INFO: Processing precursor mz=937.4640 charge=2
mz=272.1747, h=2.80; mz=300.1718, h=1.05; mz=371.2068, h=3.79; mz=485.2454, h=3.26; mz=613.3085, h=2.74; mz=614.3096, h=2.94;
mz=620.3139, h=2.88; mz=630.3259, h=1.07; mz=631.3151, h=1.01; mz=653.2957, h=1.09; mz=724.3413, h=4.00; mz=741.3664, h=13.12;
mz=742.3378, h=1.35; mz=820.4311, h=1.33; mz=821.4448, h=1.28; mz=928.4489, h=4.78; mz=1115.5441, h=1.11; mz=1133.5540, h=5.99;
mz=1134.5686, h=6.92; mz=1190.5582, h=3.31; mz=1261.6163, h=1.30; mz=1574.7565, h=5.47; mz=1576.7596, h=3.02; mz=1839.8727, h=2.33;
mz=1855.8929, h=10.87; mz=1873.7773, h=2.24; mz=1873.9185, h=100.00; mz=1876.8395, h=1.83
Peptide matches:
1. WLANGAQPSETVNSMIR 0.90
Modified residues: none
Theoretical neutral mass: 1872.9152 Da
Mass error: -1.0 ppm
Share of listed intensity explained: 80%
Protein: Small ribosomal subunit protein bS16 (rpsP, B2UMG5)
Taxon: Akkermansia muciniphila
Residues the ladder does not order: W1-L2, G5-A6, P8-E10, T11-V12, N13-R17
Annotated peaks: 272.1747: a(2) | 300.1718: b(2) | 371.2068: b(3) | 485.2454: b(4) | 613.3085: b(6) | 620.3139: y(5) | 631.3151: y(11)++ | 724.3413: b(7)-NH3 | 741.3664: b(7) | 820.4311: y(7) | 928.4489: prec-H2O++ | 1115.5441: y(10)-H2O | 1133.5540: y(10) | 1261.6163: y(11) | 1574.7565: y(15) | 1873.9185: prec

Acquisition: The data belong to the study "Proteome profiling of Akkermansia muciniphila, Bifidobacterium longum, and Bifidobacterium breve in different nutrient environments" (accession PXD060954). Sample species: Akkermansia muciniphila ATCC BAA-835. Sample conditions: strain: ATCC BAA-835; treatment: monoculture; medium: BHI base medium; material: cell pellet; time: 24 h. Proteolysis: trypsin. Instrument: timsTOF Pro.